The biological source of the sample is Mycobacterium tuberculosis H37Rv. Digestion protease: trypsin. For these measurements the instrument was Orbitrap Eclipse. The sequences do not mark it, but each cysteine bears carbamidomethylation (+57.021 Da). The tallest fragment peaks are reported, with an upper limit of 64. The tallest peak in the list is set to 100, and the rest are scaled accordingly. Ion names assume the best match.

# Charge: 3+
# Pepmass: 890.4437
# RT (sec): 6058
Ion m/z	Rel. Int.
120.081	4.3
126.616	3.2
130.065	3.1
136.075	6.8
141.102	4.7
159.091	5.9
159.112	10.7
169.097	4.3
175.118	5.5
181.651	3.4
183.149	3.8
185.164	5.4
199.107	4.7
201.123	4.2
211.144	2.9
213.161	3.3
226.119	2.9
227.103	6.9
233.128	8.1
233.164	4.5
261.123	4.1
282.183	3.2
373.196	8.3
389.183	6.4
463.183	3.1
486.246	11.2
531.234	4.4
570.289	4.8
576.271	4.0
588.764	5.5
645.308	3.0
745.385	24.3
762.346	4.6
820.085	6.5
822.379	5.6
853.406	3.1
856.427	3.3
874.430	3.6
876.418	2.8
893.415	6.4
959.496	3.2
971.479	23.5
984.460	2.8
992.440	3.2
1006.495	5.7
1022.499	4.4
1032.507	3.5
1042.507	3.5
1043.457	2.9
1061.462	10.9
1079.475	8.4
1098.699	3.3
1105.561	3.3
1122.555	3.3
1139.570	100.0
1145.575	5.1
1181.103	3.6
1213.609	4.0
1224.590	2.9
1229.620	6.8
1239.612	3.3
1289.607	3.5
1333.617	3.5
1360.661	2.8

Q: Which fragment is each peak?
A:
y11: 1139.570
y7: 745.385
y9: 971.479
y9++: 486.246
b9-H2O: 1061.462
b9: 1079.475
y7++: 373.196
internal PE: 227.103
Imm-W: 159.091
y1: 175.118
y11++: 570.289
internal PA-CO: 141.102
internal PE-CO: 199.107
b6: 762.346
a2: 233.164
internal PA: 169.097
Imm-F: 120.081
b5: 576.271
internal PI-CO: 183.149
y8: 874.430
y10: 1042.507
b11: 1289.607
y11-NH3: 1122.555
y8-H2O: 856.427
b8: 992.440
internal PIA: 282.183
internal FDAE: 463.183
internal PI: 211.144
b12: 1360.661

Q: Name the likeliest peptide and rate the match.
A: {"IFDAEWTESPIAAVPAPEPAAETTR": "very strong"}
Another precursor seems to contribute: SGWDDLVLAGGVESMSR [z=2] - y8 822.379, y9 893.415, y10 1006.495, y11 1105.561